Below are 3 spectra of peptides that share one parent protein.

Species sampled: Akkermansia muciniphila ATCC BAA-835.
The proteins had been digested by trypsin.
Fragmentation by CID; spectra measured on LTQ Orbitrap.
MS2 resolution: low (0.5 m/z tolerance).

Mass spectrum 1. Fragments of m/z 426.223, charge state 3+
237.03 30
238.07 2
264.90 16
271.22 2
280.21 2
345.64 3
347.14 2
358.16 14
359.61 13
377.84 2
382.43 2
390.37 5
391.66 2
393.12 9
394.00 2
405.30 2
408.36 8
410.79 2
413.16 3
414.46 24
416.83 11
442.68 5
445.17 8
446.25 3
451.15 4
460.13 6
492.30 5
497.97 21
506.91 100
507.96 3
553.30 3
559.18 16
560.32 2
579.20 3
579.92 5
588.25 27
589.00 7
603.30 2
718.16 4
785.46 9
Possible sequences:
* TYKVPENSPGGK	99%
Labelled peaks:
a2: 237.03
b2: 264.90
y6++: 280.21
y4: 358.16
b6++: 359.61
b3 or y8++: 393.12
b7++: 416.83
y9++: 442.68
y5: 445.17
y5 isotope: 446.25
b8++: 460.13
b4: 492.30
y10-H2O++: 497.97
y10++: 506.91
y6: 559.18
y6 isotope: 560.32
y11++: 588.25
b6: 718.16
y8: 785.46

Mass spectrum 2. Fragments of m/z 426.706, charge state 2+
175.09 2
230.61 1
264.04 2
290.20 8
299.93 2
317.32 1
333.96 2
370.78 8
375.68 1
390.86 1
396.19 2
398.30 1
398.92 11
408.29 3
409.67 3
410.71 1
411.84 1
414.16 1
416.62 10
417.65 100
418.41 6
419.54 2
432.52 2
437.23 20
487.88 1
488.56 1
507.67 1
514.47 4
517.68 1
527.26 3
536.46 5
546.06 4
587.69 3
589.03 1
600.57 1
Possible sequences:
* QGMVFDR	98%
Labelled peaks:
y1: 175.09
y2: 290.20
precursor-H2O++: 417.65
y3: 437.23
y4: 536.46

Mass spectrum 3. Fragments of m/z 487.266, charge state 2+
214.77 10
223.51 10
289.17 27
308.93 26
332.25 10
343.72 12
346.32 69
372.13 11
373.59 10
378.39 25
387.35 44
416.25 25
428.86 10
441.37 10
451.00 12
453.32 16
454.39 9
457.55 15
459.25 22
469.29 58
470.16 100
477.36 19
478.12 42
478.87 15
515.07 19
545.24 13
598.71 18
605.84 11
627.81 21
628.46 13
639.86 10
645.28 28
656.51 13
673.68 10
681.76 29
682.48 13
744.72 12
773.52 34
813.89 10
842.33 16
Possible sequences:
* SIQWLGNR	98%
Labelled peaks:
y2: 289.17
y3: 346.32
y6++: 387.35
y4: 459.25
precursor-H2O++: 478.12
b4: 515.07
b5: 628.46
y5: 645.28
y6: 773.52

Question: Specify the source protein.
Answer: Sulfatase (Amuc_1074, B2UR15).

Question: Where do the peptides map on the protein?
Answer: QGMVFDR (67-73), SIQWLGNR (183-190), TYKVPENSPGGK (530-541).

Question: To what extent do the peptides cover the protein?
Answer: 27/552 residues (5%).